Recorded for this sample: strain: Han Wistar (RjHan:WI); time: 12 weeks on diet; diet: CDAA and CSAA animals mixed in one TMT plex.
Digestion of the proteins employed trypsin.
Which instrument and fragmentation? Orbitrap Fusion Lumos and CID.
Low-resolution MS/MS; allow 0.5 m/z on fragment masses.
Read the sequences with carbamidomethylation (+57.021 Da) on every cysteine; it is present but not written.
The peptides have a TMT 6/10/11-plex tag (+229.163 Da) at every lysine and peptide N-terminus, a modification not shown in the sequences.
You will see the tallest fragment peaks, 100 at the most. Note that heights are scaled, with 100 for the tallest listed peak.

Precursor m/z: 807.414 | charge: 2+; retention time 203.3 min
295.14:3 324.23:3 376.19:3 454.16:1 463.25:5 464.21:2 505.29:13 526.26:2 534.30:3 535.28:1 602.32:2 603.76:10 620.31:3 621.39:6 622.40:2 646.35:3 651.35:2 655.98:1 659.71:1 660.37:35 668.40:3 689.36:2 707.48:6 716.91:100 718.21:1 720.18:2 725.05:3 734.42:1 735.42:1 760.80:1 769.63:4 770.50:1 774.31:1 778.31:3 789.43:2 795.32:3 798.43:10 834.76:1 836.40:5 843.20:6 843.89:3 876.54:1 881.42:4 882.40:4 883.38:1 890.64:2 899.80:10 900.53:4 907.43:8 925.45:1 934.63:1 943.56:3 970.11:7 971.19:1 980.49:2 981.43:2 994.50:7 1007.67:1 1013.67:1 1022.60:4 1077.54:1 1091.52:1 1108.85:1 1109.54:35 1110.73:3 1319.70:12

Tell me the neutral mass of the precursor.
Applying (m/z − 1.00728) × 2 yields 1612.813 Da.

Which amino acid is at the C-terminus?
Y, tyrosine.

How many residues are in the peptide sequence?
13 residues in total.

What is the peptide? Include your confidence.
AATESFASDPILY
Certainty: 99%

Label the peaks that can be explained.
m/z 1109.54: b(9)
m/z 505.29: y(4)
m/z 1319.70: b(11)
m/z 798.43: p-H2O++
m/z 707.48: y(6)
m/z 836.40: b(6)
m/z 295.14: y(2)
m/z 620.31: y(5)
m/z 778.31: y(7)
m/z 1110.73: b(9) 13C

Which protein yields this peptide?
Pyruvate kinase PKM (Pkm, P11980), residues 93 to 105; number of other genes with the same peptide: 4.